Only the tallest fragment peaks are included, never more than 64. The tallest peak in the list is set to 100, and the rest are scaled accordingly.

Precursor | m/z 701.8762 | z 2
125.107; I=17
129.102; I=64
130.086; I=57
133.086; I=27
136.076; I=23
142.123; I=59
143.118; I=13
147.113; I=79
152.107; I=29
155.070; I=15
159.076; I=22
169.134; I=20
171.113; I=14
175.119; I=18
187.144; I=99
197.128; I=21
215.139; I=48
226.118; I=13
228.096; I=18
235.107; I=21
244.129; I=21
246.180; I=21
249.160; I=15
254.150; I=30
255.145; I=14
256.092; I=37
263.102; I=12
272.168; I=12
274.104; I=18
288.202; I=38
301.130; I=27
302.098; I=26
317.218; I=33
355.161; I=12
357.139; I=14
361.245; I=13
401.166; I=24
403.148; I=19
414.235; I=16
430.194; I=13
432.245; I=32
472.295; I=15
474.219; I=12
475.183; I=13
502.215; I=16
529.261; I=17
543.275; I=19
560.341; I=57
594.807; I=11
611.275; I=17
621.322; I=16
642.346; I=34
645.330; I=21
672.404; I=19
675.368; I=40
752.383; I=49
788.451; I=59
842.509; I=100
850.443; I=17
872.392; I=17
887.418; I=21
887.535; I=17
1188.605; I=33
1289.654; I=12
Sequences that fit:
  LTGS(+27.99)EVLDKDAVK | very likely, 85%
  something unlisted | long shot, 15%
Formula: C60H103N15O23; Monoisotopic mass: 1401.7351 Da; Intensity explained: 50%; Measured neutral mass: 1401.738 Da
Ions assigned:
129.102	y1-H2O
130.086	y1-NH3
147.113	y1
187.144	a2
197.128	b2-H2O
215.139	b2
246.180	y2
254.150	b3-H2O
256.092	int(TGS(+27.99)-H2O)
274.104	int(TGS(+27.99))
302.098	int(GS(+27.99)E)
317.218	y3
401.166	int(GS(+27.99)EV)
403.148	int(TGS(+27.99)E)
414.235	y4-H2O
430.194	int(DKDA)
432.245	y4
560.341	y5
594.807	y11^2
645.330	y12^2
675.368	y6
788.451	y7
1188.605	y11
1289.654	y12

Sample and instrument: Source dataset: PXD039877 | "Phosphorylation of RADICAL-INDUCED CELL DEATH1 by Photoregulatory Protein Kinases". Origin (species): Arabidopsis thaliana. The sample: material: recombinant GST-RCD1 protein; treatment: in vitro kinase assay with GST-PPK1; extract: TiO2 phosphopeptide enrichment. Digestion was done with trypsin. Instrument used: Q Exactive HF. Fragmentation used: HCD.